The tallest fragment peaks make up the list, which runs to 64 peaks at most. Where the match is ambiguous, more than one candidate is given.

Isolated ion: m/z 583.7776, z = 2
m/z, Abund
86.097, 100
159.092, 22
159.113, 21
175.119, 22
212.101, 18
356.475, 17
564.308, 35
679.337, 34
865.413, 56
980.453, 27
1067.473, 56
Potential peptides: {"VSDWDEFLR": 0.99}
Monoisotopic mass: 1165.5404 Da
Precursor mass error: +0.2 ppm
Explained intensity: 91%
Backbone bonds with an ion: 6 of 8
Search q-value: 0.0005
Protein: Scm-like with four MBT domains protein 1 (SFMBT1, Q9UHJ3)
Neutral mass: 1165.541 Da
Residues whose order the peaks leave open: E6-L8
Peak assignments:
- 86.097: immonium L/I
- 865.413: y6
- 1067.473: y8
- 564.308: y4
- 679.337: y5
- 980.453: y7
- 175.119: y1
- 159.092: immonium W
- 159.113: a2

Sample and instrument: The sample material stems from Homo sapiens. SPAG1 immunoprecipitates were run briefly into SDS-PAGE, reduced, alkylated and digested with trypsin in gel, then desalted on C18. They were analysed by nanoLC (C18, 120 min) on a Q Exactive HF with data-dependent top-15 HCD. The sample was digested using trypsin. Peptides were fragmented with HCD and the spectra were recorded on Q Exactive HF.